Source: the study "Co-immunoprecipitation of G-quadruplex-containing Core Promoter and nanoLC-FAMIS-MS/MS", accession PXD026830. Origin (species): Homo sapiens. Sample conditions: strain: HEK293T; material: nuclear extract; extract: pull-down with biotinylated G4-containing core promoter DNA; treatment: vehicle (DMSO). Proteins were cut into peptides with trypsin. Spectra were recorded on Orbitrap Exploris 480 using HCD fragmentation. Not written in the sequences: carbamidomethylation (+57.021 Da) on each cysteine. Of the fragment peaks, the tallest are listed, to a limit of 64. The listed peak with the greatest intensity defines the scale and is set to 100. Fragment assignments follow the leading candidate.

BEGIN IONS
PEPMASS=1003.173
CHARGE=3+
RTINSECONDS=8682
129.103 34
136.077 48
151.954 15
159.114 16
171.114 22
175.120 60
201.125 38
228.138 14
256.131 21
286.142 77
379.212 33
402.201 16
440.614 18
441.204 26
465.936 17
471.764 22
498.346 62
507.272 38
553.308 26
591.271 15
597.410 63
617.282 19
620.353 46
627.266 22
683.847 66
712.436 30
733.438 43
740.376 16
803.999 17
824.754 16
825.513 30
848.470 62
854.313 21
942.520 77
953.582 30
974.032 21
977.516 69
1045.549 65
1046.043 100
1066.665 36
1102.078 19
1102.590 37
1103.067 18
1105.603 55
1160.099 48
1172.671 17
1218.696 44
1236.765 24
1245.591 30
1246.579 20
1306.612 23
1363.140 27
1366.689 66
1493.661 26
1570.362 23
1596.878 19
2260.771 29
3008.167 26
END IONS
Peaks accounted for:
- y1, 175.120
- y4, 498.346
- y5, 597.410
- y6, 712.436
- y7, 825.513
- y8, 953.582
- y9, 1066.665
- y11, 1236.765
- y14, 1596.878
- y19^2, 1045.549
- y20^2, 1102.078
- b3-18, 256.131
- b24-18^2, 1246.579
- a2, 159.114
- y19^2 M+1, 1046.043
Assignment: VSSSSELDLPSGDHCEAGLLQLDVPLLR
Estimated confidence: probable
PTMs: only the fixed ones
Calculated mass: 3006.4968 Da
Matched intensity: 29%
Protein match: Unconventional myosin-XVIIIa (MYO18A, Q92614)
Species: Homo sapiens